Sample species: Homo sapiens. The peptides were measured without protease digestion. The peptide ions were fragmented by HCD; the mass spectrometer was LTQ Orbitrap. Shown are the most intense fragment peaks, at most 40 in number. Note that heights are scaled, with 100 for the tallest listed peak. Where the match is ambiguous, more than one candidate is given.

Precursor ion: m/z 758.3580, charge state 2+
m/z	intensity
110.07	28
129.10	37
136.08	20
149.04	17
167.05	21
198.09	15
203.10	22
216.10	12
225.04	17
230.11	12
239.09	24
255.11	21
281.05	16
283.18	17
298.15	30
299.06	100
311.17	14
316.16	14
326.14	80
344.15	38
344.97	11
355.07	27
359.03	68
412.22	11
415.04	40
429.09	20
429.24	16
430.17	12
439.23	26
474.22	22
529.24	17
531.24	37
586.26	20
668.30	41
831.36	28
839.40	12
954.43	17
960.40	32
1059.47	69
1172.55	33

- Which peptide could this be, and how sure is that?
  GGTGAIVEYHGPGVDS
Chance of being right: 0.99

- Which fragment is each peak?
  326.14 is b5-H2O, 1059.47 is y10, 668.30 is y7, 344.15 is b5, 531.24 is y6, 1172.55 is y11, 960.40 is y9, 110.07 is imm(H), 831.36 is y8, 439.23 is b6-H2O, 474.22 is y5, 255.11 is b4-H2O, 136.08 is imm(Y), 529.24 is internal VEYH, 198.09 is b3-H2O, 316.16 is a5, 311.17 is internal GPGV, 230.11 is internal TGA, 216.10 is b3, 430.17 is internal EYH

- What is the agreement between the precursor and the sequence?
  theoretical_mz=758.3573; error=+0.9 ppm.

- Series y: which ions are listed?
  y5, y6, y7, y8, y9, y10 and y11.

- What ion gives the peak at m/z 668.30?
  For m/z 668.30, the assignment is y7: the last 7 residues (HGPGVDS), charge 1+.

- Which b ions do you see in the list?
  b3 and b5.